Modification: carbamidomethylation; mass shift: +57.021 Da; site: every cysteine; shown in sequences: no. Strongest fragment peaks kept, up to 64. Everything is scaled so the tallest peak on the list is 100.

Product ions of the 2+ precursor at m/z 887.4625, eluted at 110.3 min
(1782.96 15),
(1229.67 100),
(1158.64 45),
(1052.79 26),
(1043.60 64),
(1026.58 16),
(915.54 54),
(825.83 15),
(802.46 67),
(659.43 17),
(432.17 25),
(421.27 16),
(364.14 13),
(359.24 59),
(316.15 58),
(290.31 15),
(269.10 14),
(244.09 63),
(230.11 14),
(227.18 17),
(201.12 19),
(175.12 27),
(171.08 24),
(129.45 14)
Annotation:
y1: 175.12
y3: 359.24
y7: 802.46
y8: 915.54
y9: 1043.60
y10: 1158.64
y11: 1229.67
b4: 432.17
y9-NH3: 1026.58
b2-H2O: 171.08
internal TQ: 230.11
internal QD: 244.09
Candidate: STQDLADQLMQAIAIR 0.99
Chemical formula: C74H128N22O26S
Calculated mass: 1772.9091 Da
Error: +0.8 ppm
Explained intensity: 70%
Protein: General negative regulator of transcription subunit 1 (CDC39, P25655)
Location: 1209-1224
Species: Saccharomyces cerevisiae
Neutral mass: 1772.910 Da
Residues whose order the peaks leave open: S1-D4, M10-I13, A14-I15

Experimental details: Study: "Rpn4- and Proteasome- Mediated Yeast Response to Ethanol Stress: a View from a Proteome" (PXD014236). The biological source of the sample is Saccharomyces cerevisiae. Cells lysed by sonication in ProteaseMAX, reduced, alkylated, trypsin digested, desalted on Oasis HLB. Nano LC C18 (120 min gradient) on Q Exactive HF, DDA top 15. Recorded for this sample: medium: YPD. Proteolysis: trypsin. Instrument for these spectra: Q Exactive HF.